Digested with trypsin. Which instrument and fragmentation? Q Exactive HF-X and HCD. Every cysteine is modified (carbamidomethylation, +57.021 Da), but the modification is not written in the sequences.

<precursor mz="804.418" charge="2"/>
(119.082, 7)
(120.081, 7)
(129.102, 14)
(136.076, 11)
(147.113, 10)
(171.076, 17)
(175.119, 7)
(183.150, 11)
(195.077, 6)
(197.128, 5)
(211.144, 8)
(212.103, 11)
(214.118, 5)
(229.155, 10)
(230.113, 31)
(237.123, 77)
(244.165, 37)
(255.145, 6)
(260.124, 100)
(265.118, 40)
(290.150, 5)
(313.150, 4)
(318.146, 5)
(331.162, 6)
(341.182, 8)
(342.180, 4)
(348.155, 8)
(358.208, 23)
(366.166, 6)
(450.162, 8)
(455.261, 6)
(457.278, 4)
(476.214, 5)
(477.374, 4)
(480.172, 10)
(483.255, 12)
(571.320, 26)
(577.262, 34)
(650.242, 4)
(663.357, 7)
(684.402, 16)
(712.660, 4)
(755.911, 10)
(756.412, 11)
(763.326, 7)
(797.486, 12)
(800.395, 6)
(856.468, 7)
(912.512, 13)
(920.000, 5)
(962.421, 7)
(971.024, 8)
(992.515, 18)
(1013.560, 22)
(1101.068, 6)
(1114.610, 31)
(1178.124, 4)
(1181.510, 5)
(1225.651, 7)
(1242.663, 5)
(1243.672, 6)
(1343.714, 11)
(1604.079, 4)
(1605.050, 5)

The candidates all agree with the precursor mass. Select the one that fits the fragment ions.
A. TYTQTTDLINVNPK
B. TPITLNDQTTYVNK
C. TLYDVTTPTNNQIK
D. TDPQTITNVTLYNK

A, TYTQTTDLINVNPK.

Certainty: 99%
Matched peaks: y(1)-H2O (129.102); Imm-Y (136.076); y(1) (147.113); int NP (212.103); int NV (214.118); int TQ (230.113); a(2) (237.123); y(2) (244.165); b(2) (265.118); int TQT-H2O (313.150); int TQT (331.162); y(3)-NH3 (341.182); b(3)-H2O (348.155); y(3) (358.208); b(3) (366.166); y(4) (457.278); b(4)-H2O (476.214); y(5) (571.320); b(5)-H2O (577.262); y(12)-H2O++ (663.357); y(6) (684.402); y(7) (797.486); y(8) (912.512); y(9) (1013.560); y(10) (1114.610); y(11)-NH3 (1225.651); y(11) (1242.663); y(11) 13C (1243.672); y(12) (1343.714)